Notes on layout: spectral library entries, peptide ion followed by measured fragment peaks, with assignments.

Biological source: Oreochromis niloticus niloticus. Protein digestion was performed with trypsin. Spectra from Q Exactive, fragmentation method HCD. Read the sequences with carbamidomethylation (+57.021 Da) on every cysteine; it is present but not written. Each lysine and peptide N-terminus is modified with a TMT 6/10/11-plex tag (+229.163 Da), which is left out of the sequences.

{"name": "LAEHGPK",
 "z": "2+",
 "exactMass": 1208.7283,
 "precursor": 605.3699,
 "ms2": [[100.097, 2], [102.055, 2, "immonium E"], [110.071, 40, "immonium H"], [112.087, 4], [113.071, 2], [115.087, 2], [136.076, 2], [155.126, 2], [156.123, 7], [157.132, 3], [158.130, 2], [159.133, 5], [173.129, 4], [173.150, 8], [175.119, 16], [175.156, 5], [176.159, 8], [181.097, 2], [186.152, 4], [188.159, 8], [230.170, 100, "tag ion"], [247.177, 3], [248.180, 54], [273.212, 5], [301.207, 3], [315.260, 11, "a1"], [343.254, 14, "b1"], [358.228, 2], [367.229, 6], [376.275, 18, "y1"], [380.719, 4], [389.723, 2, "y5-H2O(2+)"], [414.291, 9, "b2"], [433.296, 3], [434.299, 5], [459.311, 4], [473.329, 12, "y2"], [480.314, 7], [515.337, 4, "a3"], [527.814, 2], [530.350, 16, "y3"], [543.333, 17, "b3"], [567.309, 2], [572.710, 7], [578.713, 4], [579.050, 2], [652.397, 5, "a4"], [667.410, 10, "y4"], [680.394, 7, "b4"], [737.414, 6, "b5"], [778.437, 4, "y5-H2O"], [796.443, 2], [799.501, 3], [840.429, 3], [867.489, 6, "y6"], [910.454, 2], [980.567, 4], [1049.531, 2], [1050.528, 6], [1051.617, 10], [1052.509, 2], [1053.515, 6], [1054.627, 7], [1055.610, 5]]}
Reliability: almost certain, 99%

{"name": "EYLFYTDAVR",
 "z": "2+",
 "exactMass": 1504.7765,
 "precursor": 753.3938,
 "ms2": [[101.071, 5], [102.055, 4, "immonium E"], [110.071, 18], [112.087, 6, "immonium R-NH3"], [115.087, 6], [116.071, 7], [120.081, 24, "immonium F"], [136.076, 36, "immonium Y"], [142.097, 3], [143.118, 6, "internal AV-CO"], [158.092, 13, "y1-NH3"], [171.113, 5, "internal AV"], [173.150, 6], [175.119, 56, "y1"], [175.156, 6], [186.153, 6], [188.159, 8], [229.166, 4], [230.170, 100, "tag ion"], [248.180, 35], [257.161, 6, "y2-NH3"], [274.187, 5, "y2"], [283.144, 4], [288.119, 4, "internal TDA"], [301.207, 5], [301.244, 7], [315.259, 5], [328.198, 4, "y3-NH3"], [329.238, 6], [331.218, 14, "a1"], [343.254, 8], [345.198, 4], [345.224, 47, "y3"], [359.212, 27, "b1"], [376.275, 19], [414.291, 5], [458.283, 5], [475.344, 4], [489.361, 3], [494.280, 5, "a2"], [522.276, 21, "b2"], [530.807, 5], [542.352, 3], [607.363, 5, "a3"], [631.872, 3], [635.360, 20, "b3"], [641.419, 4], [705.894, 4], [724.359, 5, "y6"], [782.428, 24, "b4"], [871.432, 5, "y7"], [945.488, 6, "b5"], [961.455, 4], [984.513, 4, "y8"], [1147.574, 9, "y9"], [1161.567, 15, "b7"], [1232.606, 3, "b8"], [1276.620, 3], [1347.637, 7], [1347.813, 4], [1348.643, 13], [1348.817, 6], [1349.646, 13], [1349.788, 3]]}
Reliability: almost certain, 99%